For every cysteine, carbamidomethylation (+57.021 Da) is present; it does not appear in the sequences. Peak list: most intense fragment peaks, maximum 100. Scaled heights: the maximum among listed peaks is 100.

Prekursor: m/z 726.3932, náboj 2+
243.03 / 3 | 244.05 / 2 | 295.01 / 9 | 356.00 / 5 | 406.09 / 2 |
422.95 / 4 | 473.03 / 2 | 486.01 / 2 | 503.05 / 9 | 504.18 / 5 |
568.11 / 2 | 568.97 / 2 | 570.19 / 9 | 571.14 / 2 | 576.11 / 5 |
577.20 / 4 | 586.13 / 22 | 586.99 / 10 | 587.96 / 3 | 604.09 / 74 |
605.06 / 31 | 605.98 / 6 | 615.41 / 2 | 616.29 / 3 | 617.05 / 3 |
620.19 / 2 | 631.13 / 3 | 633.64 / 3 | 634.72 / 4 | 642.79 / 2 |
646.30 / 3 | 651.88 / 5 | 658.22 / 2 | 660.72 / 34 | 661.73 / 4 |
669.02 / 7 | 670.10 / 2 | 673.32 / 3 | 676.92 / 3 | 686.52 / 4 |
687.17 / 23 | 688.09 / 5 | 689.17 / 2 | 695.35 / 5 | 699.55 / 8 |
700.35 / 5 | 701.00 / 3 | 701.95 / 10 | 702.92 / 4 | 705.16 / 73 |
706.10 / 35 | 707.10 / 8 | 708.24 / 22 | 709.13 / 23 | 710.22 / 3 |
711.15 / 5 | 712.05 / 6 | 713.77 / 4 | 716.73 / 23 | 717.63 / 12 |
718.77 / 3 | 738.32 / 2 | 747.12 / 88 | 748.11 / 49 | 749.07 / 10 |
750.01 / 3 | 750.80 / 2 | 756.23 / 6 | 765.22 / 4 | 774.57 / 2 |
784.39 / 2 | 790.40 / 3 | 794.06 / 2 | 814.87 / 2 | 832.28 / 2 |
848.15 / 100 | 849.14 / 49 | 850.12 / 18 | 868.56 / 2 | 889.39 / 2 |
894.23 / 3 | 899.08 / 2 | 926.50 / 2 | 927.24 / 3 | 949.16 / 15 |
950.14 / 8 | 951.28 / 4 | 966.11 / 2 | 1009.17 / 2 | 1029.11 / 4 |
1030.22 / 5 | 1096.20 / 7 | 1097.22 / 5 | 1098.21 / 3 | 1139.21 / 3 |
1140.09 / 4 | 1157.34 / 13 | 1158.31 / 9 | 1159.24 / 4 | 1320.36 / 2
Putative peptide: ELLFTTPGGLQYL - almost certain
Chemical formula: C69H106N14O20
Theoretical neutral mass: 1450.7708 Da
Share of listed intensity explained: 61%
Backbone bonds with an ion: 8 of 12
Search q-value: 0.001
Precursor neutral mass: 1450.772 Da
Cleavage: one end was not made by the enzyme
Order taken from the database: E1-L2, P7-L10
Ion assignments: 295.01 y2, 422.95 y3, 747.12 y7, 848.15 y8, 949.16 y9, 243.03 b2, 356.00 b3, 503.05 b4, 604.09 b5, 705.16 b6, 1157.34 b11, 1320.36 b12, 586.13 b5-18, 687.17 b6-18, 586.99 b5-18 13C, 605.06 b5 13C, 688.09 b6-18 13C, 706.10 b6 13C, 748.11 y7 13C, 849.14 y8 13C, 950.14 y9 13C, 1158.31 b11 13C

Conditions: Proteins were subjected to digestion with trypsin. MS2 fragmentation method: CID. Expect fragment mass errors of up to 0.5 m/z.